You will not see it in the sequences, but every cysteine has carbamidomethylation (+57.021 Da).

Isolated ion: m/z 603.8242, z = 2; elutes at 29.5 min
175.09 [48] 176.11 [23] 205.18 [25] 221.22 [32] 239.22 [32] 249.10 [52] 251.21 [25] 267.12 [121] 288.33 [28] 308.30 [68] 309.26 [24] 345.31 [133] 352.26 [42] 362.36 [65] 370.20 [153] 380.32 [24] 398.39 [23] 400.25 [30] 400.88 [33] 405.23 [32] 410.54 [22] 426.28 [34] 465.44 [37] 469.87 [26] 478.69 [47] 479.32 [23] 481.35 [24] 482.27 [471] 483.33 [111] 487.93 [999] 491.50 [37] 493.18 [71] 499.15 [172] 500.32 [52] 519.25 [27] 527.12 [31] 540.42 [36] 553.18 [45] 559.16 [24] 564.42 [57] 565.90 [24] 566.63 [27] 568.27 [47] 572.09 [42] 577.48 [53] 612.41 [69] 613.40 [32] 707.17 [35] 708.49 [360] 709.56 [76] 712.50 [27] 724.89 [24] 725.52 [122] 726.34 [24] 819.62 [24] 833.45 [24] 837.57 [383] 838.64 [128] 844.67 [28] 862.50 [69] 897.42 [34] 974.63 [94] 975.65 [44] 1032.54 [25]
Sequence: TMHELIHGLR
Assignment confidence: high, 99%
Calculated mass: 1205.6339 Da | Mass error: -0.1 ppm | Intensity explained: 72% | Bonds covered: 8 of 9 | Protein: Profilin (PFN3, K4IWU4) | Residues: 124-133 | Species: Sus scrofa
Ions assigned: 175.09 y1, 288.33 y2, 345.31 y3, 482.27 y4, 708.49 y6, 837.57 y7, 974.63 y8, 487.93 y8 2+, 370.20 b3, 499.15 b4, 612.41 b5, 725.52 b6, 862.50 b7, 1032.54 b9, 819.62 y7-H2O, 352.26 b3-H2O, 481.35 b4-H2O, 205.18 a2, 483.33 y4 13C, 500.32 b4 13C, 613.40 b5 13C, 709.56 y6 13C, 726.34 b6 13C, 838.64 y7 13C, 975.65 y8 13C

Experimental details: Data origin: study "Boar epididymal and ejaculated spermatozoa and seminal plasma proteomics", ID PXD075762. Source organism: Sus scrofa domesticus. Experimental condition: strain: Pietrain; material: epididymal spermatozoa; health: mature fertile; fraction: gel band 18; extract: SDS extraction, SDS-PAGE in-gel tryptic digest. Digestion was done with trypsin. Precursors were fragmented using CID; instrument: LTQ Orbitrap Velos. Low-resolution MS/MS; allow 0.5 m/z on fragment masses.